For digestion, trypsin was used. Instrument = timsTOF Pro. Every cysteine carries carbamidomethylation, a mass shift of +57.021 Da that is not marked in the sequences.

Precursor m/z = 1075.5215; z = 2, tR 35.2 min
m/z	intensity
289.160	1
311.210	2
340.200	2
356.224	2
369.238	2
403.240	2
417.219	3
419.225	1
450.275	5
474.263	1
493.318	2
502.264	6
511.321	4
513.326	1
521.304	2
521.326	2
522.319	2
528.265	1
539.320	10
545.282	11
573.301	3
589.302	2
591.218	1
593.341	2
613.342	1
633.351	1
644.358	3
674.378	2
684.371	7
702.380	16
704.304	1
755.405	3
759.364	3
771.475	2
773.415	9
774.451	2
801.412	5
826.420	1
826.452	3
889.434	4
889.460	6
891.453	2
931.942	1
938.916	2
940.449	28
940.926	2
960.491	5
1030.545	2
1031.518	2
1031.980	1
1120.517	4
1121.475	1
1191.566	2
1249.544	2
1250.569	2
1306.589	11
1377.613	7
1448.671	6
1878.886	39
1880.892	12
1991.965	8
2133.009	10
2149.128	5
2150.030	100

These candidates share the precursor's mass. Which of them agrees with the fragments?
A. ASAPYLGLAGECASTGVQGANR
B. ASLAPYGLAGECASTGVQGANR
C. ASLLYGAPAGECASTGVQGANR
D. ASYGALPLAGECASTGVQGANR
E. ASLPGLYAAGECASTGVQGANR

Answer: E, ASLPGLYAAGECASTGVQGANR.

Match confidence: very high
Peaks accounted for:
mz,ion
289.160,y2
417.219,y4
502.264,internal PGLYA
511.321,a6
521.304,b6-H2O
539.320,b6
545.282,y5
573.301,internal PGLYAA
644.358,y6
684.371,b7-H2O
702.380,b7
755.405,b8-H2O
773.415,b8
826.452,b9-H2O
889.460,y9
960.491,y10
1120.517,y11
1249.544,y12
1306.589,y13
1377.613,y14
1448.671,y15
1878.886,y19
1991.965,y20
2150.030,p